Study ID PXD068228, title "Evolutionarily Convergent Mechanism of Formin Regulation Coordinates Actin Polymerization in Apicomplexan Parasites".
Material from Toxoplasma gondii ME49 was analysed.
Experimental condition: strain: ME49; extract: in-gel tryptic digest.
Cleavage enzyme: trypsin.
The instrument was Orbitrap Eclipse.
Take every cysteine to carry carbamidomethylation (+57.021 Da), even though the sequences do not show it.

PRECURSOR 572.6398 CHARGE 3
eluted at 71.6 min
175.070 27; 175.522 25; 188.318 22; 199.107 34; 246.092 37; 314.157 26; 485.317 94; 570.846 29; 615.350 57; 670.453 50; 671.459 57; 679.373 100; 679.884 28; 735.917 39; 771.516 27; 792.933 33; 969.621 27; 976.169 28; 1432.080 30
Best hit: MNIQSLLRPQVCTR
Estimated confidence: high, 90%
Competing matches: none
PTMs: only the fixed ones
Molecular formula: C71H126N24O21S2
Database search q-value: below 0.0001
Observed mass: 1714.898 Da
Peaks accounted for:
y10 2+	615.350
y11 2+ +Q	679.373
y12 2+ +I	735.917
y13 2+ +N	792.933
b2 +MN	246.092